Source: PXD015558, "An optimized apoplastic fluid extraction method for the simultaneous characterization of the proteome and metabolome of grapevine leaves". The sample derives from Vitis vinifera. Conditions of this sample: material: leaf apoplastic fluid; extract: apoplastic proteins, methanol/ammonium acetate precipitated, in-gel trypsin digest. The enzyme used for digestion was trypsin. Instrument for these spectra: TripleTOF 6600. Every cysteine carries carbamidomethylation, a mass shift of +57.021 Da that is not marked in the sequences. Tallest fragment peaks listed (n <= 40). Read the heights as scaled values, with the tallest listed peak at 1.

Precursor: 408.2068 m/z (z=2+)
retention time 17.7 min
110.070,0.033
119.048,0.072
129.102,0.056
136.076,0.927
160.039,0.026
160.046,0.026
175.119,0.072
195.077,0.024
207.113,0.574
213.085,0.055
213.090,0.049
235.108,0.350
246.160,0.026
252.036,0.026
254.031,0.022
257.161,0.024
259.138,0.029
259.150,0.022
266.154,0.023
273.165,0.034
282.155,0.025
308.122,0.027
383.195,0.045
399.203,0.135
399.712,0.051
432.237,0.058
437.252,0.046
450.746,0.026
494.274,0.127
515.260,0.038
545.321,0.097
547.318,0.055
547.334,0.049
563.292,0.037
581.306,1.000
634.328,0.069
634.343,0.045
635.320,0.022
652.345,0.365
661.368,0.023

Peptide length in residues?
Residues: 7.

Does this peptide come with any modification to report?
No, none to report.

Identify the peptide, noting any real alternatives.
YASGYVR - almost certain, 99%

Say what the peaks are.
{"imm Y": 136.08, "y1": 175.12, "a2": 207.11, "b2": 235.11, "y2-17": 257.16, "y5-18^2": 282.16, "internal SGY": 308.12, "parent-18^2": 399.20, "parent-18^2 13C": 399.71, "y3": 437.25, "y4": 494.27, "y5-18": 563.29, "y5": 581.31, "y6-18": 634.33, "y6-17": 635.32, "y6": 652.35}

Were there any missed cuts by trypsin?
No missed cleavages.

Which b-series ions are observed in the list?
b2.

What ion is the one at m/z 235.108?
The peak at m/z 235.108 is b2: the first 2 residues (YA), charge 1+.

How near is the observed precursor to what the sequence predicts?
Taking 408.2060 as the calculated m/z, the error equals +2.1 ppm.